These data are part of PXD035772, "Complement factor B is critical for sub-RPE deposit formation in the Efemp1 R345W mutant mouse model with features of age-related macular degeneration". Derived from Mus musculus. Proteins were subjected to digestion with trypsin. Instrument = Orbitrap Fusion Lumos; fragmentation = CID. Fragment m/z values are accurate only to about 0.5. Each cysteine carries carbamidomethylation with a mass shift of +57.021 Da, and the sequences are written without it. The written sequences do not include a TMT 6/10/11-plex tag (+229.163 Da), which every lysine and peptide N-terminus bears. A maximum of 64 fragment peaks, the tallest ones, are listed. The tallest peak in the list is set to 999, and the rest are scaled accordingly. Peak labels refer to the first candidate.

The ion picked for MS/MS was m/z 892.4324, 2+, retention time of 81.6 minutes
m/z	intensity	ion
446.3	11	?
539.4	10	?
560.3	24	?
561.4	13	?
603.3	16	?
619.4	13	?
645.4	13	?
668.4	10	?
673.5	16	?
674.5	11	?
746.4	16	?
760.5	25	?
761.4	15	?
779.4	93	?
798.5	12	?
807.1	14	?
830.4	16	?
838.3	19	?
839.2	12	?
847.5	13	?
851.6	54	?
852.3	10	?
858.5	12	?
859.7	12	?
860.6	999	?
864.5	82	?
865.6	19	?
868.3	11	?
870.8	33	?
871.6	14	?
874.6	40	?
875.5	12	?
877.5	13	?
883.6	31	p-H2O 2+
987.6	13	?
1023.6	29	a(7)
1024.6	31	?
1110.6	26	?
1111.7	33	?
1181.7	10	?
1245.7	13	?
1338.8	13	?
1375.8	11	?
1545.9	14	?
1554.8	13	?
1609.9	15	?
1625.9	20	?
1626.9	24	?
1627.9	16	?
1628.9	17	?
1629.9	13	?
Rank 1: DEESTM(ox)LQTSLER
Confidence in the match: 0.60
Alternatives: TVDESSRNMSSWR, probability 0.15; anything else, probability 0.25